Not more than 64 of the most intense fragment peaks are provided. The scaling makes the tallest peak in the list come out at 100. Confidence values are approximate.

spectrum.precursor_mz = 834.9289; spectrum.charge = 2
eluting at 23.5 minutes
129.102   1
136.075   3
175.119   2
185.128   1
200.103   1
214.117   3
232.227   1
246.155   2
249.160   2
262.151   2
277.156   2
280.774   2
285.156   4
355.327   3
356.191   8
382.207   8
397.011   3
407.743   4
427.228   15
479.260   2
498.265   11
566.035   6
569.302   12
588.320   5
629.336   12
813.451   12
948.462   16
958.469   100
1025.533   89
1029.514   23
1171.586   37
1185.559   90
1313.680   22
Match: AAAAAAAAAAPASPWASSR
How sure: very strong
Formula: C72H113N23O23; Calculated monoisotopic mass: 1667.8380 Da; Bond coverage: 10 of 18; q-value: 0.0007; Protein's organism: Chlamydomonas reinhardtii; Residues whose order the peaks leave open: P11-S17
Fragment annotation:
- y1, 175.119
- y2, 262.151
- y9, 958.469
- y10, 1029.514
- y12, 1171.586
- y14, 1313.680
- b3, 214.117
- b4, 285.156
- b5, 356.191
- b6, 427.228
- b7, 498.265
- b8, 569.302

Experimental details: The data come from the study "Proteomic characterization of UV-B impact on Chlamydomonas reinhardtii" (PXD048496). Organism(s): Chlamydomonas reinhardtii. The sample: material: cells, membrane-enriched pellet; treatment: control (UV-B blocked); time: 16 h; medium: High Salt Medium. Digested with trypsin. Acquisition was done on Q Exactive HF.